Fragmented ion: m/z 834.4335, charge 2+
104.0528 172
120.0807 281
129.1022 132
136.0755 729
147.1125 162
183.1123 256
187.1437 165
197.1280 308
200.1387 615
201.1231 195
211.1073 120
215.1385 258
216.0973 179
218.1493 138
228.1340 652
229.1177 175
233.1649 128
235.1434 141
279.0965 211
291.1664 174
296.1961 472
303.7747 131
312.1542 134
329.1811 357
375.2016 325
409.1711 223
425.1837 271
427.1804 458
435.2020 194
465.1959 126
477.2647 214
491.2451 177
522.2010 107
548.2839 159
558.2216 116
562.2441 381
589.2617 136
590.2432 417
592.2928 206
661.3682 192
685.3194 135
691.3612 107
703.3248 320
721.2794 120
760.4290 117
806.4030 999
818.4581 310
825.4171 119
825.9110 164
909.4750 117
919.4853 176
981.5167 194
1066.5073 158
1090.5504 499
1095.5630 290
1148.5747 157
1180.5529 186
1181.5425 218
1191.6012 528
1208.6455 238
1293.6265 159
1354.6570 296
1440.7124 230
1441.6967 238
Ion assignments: 147.1125 = y1 +K, 218.1493 = y2 +A, 491.2451 = y5 +GTD, 806.4030 = y8 +PFA, 919.4853 = y9 +L, 1090.5504 = y11 +GN, 1191.6012 = y12 +T, 1354.6570 = y13 +Y, 215.1385 = b2 +LT, 477.2647 = b4 +VY, 129.1022 = y1-H2O, 200.1387 = y2-H2O, 201.1231 = y2-NH3, 197.1280 = b2-H2O, 296.1961 = b3-H2O, 187.1437 = a2, 589.2617 = internal PFAGTD, 120.0807 = imm F, 136.0755 = imm Y
Call: LTVYTGNLPFAGTDAK
Reliability: almost certain
Lower-ranked matches: nothing close
PTMs: none; Chemical formula: C76H118N18O24; Monoisotopic mass: 1666.8566 Da; Neutral mass: 1666.852 Da

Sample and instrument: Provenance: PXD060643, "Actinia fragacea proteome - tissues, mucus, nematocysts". The sample was taken from Actinia fragacea. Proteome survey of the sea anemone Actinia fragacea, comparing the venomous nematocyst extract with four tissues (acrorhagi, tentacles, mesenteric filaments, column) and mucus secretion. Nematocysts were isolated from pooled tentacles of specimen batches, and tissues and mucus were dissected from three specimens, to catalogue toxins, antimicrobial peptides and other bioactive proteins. Experimental condition: material: nematocysts; extract: SDT buffer protein extract, trypsin digest. The digest was prepared with trypsin. Instrument = Q Exactive HF.